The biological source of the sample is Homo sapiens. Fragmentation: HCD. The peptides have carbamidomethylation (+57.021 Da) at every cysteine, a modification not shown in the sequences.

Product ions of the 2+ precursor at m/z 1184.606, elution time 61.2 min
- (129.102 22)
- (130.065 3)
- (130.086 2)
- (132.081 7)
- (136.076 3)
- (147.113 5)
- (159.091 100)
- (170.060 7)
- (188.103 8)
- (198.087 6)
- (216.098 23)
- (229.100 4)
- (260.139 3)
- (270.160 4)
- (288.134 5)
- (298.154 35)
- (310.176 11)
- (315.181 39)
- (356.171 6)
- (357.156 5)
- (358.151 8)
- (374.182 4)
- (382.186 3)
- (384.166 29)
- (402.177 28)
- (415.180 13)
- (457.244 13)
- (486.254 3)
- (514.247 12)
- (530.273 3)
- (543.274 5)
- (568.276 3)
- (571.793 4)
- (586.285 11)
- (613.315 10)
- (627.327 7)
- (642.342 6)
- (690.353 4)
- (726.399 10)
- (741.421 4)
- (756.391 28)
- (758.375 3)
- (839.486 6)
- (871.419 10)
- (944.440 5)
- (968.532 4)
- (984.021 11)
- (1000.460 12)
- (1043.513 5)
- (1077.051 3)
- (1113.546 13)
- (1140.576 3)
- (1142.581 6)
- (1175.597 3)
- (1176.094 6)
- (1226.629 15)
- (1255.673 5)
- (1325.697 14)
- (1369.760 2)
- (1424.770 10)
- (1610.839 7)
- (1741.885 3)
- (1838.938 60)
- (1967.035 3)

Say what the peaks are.
y1 (147.113), y2 (310.176), y3 (457.244), y4 (586.285), y6 (756.391), y7 (871.419), y8 (1000.460), y9 (1113.546), y10 (1226.629), y11 (1325.697), y12 (1424.770), y13 (1610.839), y14 (1741.885), y15 (1838.938), y16 (1967.035), y16++ (984.021), y17++ (1077.051), b2 (216.098), b3 (402.177), b4 (530.273), b5 (627.327), b7 (944.440), b8 (1043.513), b9 (1142.581), b9++ (571.793), b10 (1255.673), y1-H2O (129.102), y1-NH3 (130.086), y4-H2O (568.276), b2-H2O (198.087), b3-H2O (384.166), a2 (188.103), a3 (374.182), precursor-H2O++ (1175.597), precursor-NH3++ (1176.094), internal PM (229.100), internal TW-CO (260.139), internal TW (288.134), internal WK (315.181), internal PMW (415.180), internal PMWV (514.247), internal WKPM (543.274), internal PMWVV (613.315), internal PMWVVL (726.399), imm. Y (136.076), imm. W (159.091)

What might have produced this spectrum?
NTWKPMWVVLLEDGIEFYK - 0.99

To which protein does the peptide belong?
Pleckstrin (PLEK, P08567), residues 19 to 37.